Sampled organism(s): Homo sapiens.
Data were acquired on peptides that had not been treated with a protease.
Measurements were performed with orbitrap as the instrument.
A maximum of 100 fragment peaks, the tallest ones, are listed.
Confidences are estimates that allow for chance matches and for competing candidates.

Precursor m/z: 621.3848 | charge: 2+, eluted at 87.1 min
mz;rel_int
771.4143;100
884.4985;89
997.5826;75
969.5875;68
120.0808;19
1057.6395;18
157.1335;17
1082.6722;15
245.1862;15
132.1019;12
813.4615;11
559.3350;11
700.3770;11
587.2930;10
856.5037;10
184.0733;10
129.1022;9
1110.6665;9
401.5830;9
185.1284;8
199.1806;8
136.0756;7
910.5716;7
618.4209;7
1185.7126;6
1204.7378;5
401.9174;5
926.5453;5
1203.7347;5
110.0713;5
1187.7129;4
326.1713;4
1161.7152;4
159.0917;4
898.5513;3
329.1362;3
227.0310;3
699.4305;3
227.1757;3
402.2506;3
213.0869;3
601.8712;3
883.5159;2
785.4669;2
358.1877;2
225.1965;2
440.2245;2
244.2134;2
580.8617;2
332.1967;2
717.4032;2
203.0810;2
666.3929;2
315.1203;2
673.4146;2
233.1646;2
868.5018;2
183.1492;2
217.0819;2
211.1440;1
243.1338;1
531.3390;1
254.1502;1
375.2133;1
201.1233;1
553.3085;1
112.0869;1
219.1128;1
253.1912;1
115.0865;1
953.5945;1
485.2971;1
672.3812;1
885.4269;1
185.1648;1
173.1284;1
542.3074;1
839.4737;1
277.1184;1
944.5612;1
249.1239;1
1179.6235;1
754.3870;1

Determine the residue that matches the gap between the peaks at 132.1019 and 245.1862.
The residue mass of leucine or isoleucine (L/I) is 113.0841, which matches the gap of 113.0843.

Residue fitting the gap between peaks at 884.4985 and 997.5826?
For a gap of 113.0841, the match is leucine or isoleucine (L/I), with residue mass 113.0841.

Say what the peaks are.
m/z 132.1019: y1 +L
m/z 245.1862: y2 +L
m/z 910.5716: y8
m/z 1057.6395: y9 +F
m/z 185.1284: b2 +AL
m/z 332.1967: b3 +F
m/z 559.3350: b5 +AR
m/z 771.4143: b7 +PD
m/z 884.4985: b8 +L
m/z 997.5826: b9 +L
m/z 1110.6665: b10 +L
m/z 227.1757: y2-H2O
m/z 542.3074: b5-NH3
m/z 754.3870: b7-NH3
m/z 157.1335: a2
m/z 531.3390: a5
m/z 856.5037: a8
m/z 969.5875: a9
m/z 1082.6722: a10
m/z 213.0869: internal PD
m/z 219.1128: internal FA
m/z 326.1713: internal PDL
m/z 375.2133: internal FAR
m/z 440.2245: internal ARPD
m/z 112.0869: imm R-NH3
m/z 120.0808: imm F

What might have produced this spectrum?
* ALFARPDLLLL [very strong]